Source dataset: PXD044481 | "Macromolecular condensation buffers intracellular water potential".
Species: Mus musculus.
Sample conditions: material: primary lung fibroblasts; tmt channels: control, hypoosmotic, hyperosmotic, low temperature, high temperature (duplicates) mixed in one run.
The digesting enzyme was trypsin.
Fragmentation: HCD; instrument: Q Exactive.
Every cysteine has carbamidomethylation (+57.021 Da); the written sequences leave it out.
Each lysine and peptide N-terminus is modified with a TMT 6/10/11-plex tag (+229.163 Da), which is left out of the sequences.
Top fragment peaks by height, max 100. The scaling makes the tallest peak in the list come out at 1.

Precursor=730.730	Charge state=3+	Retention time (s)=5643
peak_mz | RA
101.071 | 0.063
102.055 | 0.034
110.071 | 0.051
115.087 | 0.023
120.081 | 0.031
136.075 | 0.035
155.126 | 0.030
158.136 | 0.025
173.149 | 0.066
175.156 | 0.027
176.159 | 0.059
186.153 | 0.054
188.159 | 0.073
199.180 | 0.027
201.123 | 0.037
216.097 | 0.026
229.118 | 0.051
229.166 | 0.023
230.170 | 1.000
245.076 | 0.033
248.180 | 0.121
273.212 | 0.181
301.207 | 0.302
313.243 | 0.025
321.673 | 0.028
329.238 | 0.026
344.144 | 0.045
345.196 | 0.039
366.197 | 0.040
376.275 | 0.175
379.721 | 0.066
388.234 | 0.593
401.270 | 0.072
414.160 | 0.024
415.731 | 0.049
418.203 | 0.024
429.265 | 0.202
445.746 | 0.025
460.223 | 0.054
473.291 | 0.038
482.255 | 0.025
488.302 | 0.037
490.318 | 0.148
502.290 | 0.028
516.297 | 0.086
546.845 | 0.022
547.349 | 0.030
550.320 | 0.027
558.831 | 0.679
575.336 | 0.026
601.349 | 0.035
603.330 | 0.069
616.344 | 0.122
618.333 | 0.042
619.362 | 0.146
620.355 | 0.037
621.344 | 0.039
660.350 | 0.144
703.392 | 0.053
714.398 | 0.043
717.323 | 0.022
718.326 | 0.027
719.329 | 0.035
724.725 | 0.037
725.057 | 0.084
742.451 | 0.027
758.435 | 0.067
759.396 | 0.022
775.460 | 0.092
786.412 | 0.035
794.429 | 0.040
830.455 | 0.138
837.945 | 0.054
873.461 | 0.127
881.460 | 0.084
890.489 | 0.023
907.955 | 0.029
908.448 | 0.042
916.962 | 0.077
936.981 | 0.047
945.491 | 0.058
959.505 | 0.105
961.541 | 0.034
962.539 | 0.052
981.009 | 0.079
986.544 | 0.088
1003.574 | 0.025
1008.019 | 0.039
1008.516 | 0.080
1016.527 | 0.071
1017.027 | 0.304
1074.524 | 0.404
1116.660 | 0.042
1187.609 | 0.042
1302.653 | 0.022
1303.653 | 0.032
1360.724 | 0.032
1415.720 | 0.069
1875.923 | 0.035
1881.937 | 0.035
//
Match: AQSSGAVEDILDRENK
Conf.: secure
Modified residues: only the fixed ones
Elemental formula: C86[13C]8H158N24[15N]2O33
Calculated monoisotopic mass: 2189.1694 Da
Matched intensity: 73%
Measured neutral mass: 2189.168 Da
Marked peaks: 230.170 [intact tag], 558.831 [y7++], 388.234 [y4++], 1074.524 [b9+], 301.207 [b1+], 429.265 [b2+], 273.212 [a1+], 376.275 [y1+], 490.318 [y2+], 619.362 [y3+], 660.350 [b5+], 830.455 [b7+], 873.461 [y5-NH3+], 616.344 [y8++], 959.505 [b8+], 775.460 [y4+], 986.544 [y6-NH3+], 516.297 [b3+], 725.057 [precursor-NH3+++], 881.460 [y14++], 401.270 [a2+], 1415.720 [b12+], 603.330 [b4+], 758.435 [y4-NH3+], 379.721 [y4-NH3++], 101.071 [Imm-Q], 945.491 [y15++], 837.945 [y13++], 229.118 [internal VE], 936.981 [y15-NH3++], 344.144 [internal VED], 1187.609 [b10+], 1116.660 [y7+], 794.429 [y12++], 473.291 [y2-NH3+], 724.725 [precursor-H2O+++], 488.302 [a3+], 201.123 [internal VE-CO], 601.349 [y3-H2O+], 786.412 [b13++], 102.055 [Imm-E], 245.076 [internal ED], 1360.724 [y9+], 907.955 [b15++], 502.290 [y6++], 550.320 [y7-NH3++], 216.097 [internal QS], 575.336 [a4+], 445.746 [y5++], 1003.574 [y6+], 890.489 [y5+]